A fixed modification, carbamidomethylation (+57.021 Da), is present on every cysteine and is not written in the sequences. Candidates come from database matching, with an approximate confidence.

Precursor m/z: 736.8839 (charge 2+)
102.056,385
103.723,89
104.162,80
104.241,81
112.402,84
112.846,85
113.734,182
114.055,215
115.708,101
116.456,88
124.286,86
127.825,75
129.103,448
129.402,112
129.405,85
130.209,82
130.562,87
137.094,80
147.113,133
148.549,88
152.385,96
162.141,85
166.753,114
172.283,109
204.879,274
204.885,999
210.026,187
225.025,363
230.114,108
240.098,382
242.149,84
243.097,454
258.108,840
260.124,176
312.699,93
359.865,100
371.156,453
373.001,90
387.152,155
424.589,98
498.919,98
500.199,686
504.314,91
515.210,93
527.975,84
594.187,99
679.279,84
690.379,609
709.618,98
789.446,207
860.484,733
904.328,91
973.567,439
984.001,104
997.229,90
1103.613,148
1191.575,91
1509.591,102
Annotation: 147.113 is y1, 504.314 is y4, 690.379 is y6, 789.446 is y7, 860.484 is y8, 973.567 is y9, 114.055 is b1, 243.097 is b2, 371.156 is b3, 500.199 is b4, 129.103 is y1-H2O, 387.152 is internal EQE, 102.056 is imm(E)
Top hit: [Acetyl]-AEQEIAVGETQKK
Estimated confidence: almost certain, 99%
Mods: acetylation on the N-terminus | Molecular formula: C62H105N17O24 | Monoisotopic mass: 1471.7518 Da | Mass error: +1.0 ppm | Intensity explained: 42% | Bonds covered: 9 of 12 | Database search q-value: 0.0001 | Observed mass: 1471.753 Da | Stretches of unproven order: G8-E9, T10-K12

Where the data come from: Proteins were proteolysed with trypsin. Instrument | Q Exactive.